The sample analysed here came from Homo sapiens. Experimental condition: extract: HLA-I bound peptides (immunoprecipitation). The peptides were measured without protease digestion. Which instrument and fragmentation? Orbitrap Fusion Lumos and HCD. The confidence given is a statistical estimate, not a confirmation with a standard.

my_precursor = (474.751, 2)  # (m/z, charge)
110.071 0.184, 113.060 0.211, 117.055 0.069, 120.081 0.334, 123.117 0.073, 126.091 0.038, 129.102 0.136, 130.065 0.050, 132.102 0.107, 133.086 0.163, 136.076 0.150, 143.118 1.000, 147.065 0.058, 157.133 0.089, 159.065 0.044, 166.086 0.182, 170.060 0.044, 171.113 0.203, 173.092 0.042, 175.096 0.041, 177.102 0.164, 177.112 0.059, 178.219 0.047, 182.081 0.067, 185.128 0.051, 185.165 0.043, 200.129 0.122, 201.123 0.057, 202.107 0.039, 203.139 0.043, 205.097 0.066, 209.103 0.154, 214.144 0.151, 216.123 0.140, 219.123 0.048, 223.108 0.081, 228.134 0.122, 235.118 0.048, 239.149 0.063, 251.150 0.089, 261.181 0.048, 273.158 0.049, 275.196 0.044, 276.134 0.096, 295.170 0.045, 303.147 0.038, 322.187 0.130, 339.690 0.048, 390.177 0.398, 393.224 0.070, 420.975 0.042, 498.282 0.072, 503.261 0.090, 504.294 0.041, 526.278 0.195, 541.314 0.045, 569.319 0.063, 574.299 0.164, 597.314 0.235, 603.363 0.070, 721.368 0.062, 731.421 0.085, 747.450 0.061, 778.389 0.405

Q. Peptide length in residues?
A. The peptide is 9 residues long.

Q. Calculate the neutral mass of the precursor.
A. Neutral mass = 2 × (m/z − 1.00728) = 947.487 Da.

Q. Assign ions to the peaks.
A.
y(1)+ +Y: 182.081
y(3)+ +HA: 390.177
y(4)+ +I: 503.261
y(5)+ +A: 574.299
y(6)+ +F: 721.368
y(7)+ +G: 778.389
b(2)+ +GL: 171.113
b(3)+ +G: 228.134
b(6)-H2O+: 541.314
b(7)-H2O++: 339.690
a(2)+: 143.118
AI-CO internal: 157.133
GF-CO internal: 177.102
AI internal: 185.128
GF internal: 205.097
HA internal: 209.103
IH internal: 251.150
GFA internal: 276.134
AIH internal: 322.187
AIHA internal: 393.224
imm(H): 110.071
imm(F): 120.081
imm(Y): 136.076

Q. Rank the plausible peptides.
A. GLGFAIHAY
How sure: confident
Could also be: nothing close

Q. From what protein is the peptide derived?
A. Lysyl oxidase homolog 4 (LOXL4, Q96JB6), residues 467 to 475.

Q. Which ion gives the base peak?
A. You are looking at a(2)+ at m/z 143.118, which corresponds to the first 2 residues (GL), charge 1+, minus CO.

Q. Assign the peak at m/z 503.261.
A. mz=503.261; ion=y(4)+; description=the last 4 residues (IHAY), charge 1+

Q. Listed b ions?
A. b2 and b3.